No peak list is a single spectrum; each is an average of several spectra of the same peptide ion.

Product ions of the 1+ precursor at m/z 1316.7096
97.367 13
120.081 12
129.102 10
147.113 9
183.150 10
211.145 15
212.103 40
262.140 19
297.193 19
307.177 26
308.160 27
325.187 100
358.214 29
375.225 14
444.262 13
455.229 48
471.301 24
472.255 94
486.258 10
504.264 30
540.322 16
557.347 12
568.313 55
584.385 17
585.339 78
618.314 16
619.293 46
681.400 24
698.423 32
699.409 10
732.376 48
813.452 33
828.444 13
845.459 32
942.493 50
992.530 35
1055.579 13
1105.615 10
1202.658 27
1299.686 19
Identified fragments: 120.081 [imm. F], 129.102 [y1-H2O], 147.113 [y1], 183.150 [int. PL-CO], 211.145 [int. PL], 212.103 [b2], 262.140 [y2], 297.193 [a3], 325.187 [b3], 358.214 [int. PLF], 375.225 [y3], 444.262 [a4], 471.301 [int. PLFL], 472.255 [b4], 486.258 [y4-H2O], 504.264 [y4], 557.347 [a5], 568.313 [b5-NH3], 584.385 [int. PLFLL], 585.339 [b5], 619.293 [y5], 681.400 [b6-NH3], 698.423 [b6], 699.409 [int. PLFLLD], 732.376 [y6], 813.452 [b7], 845.459 [y7], 942.493 [b8], 992.530 [y8], 1055.579 [b9], 1105.615 [y9], 1202.658 [y10], 1299.686 [p-NH3]
Putative IDs:
- NPLFLLDEIDK, high
Elemental formula: C61H97N13O19
Calculated mass: 1315.7024 Da
Matched intensity: 86%
Species: Escherichia coli
Stretches of unproven order: none

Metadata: Species: Escherichia coli. Spectra were acquired by HCD fragmentation.